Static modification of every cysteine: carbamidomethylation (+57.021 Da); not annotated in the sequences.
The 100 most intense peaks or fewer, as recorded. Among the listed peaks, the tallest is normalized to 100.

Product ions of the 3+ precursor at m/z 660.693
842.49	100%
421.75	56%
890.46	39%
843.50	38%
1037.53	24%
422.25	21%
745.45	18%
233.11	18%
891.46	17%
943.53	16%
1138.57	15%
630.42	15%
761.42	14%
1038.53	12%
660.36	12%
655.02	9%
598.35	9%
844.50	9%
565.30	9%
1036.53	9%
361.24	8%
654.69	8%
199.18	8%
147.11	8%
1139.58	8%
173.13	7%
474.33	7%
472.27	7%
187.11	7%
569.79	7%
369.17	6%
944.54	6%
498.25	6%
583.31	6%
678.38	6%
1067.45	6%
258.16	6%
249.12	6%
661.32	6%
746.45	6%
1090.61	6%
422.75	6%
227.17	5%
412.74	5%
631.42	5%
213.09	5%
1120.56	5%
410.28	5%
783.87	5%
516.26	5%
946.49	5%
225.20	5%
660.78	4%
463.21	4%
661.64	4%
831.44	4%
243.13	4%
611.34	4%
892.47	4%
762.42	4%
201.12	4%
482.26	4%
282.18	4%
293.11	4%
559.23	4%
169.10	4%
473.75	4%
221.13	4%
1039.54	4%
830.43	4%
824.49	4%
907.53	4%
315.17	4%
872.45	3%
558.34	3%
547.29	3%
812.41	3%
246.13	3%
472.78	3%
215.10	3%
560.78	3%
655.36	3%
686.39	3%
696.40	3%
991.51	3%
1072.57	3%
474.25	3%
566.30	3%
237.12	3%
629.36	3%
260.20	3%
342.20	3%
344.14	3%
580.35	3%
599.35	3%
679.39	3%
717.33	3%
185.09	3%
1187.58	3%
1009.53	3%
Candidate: KPALSTYEFTPDGVLTIK, 99%
Mods: none
Formula: C92H146N20O28
Intensity explained: 71%
Backbone bonds with an ion: 12 of 17
Order not fixed by the main ion series: K1-L4, S5-T6, G13-V14
Fragment assignments: 147.11 is y1+, 169.10 is internal PA, 173.13 is internal LS-CO, 185.09 is internal PD-CO, 201.12 is internal LS, 213.09 is internal PD, 221.13 is internal FT-CO, 249.12 is internal FT, 260.20 is y2+, 282.18 is internal PAL, 293.11 is internal YE, 361.24 is y3+, 369.17 is internal PDGV, 410.28 is b4+, 412.74 is y8-H2O++, 421.75 is y8++, 422.25 is y8++ M+1, 422.75 is y8++ M+2, 472.27 is y9++, 472.78 is y9++ M+1, 474.33 is y4+, 482.26 is internal PDGVL, 560.78 is b10-H2O++, 569.79 is b10++, 580.35 is b6-H2O+, 583.31 is internal PDGVLT, 598.35 is b6+, 630.42 is y6+, 631.42 is y6+ M+1, 654.69 is precursor-H2O+++, 655.02 is precursor-H2O+++ M+1, 655.36 is precursor-H2O+++ M+2, 745.45 is y7+, 746.45 is y7+ M+1, 761.42 is b7+, 762.42 is b7+ M+1, 824.49 is y8-H2O+, 842.49 is y8+, 843.50 is y8+ M+1, 844.50 is y8+ M+2, 872.45 is b8-H2O+, 890.46 is b8+, 891.46 is b8+ M+1, 892.47 is b8+ M+2, 1009.53 is a9+, 1037.53 is b9+, 1038.53 is b9+ M+1, 1039.54 is b9+ M+2, 1090.61 is y10+, 1120.56 is b10-H2O+, 1138.57 is b10+, 1139.58 is b10+ M+1

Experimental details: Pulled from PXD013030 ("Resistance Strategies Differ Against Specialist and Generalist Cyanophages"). Digestion enzyme: trypsin. Fragmentation by HCD; spectra measured on Q Exactive.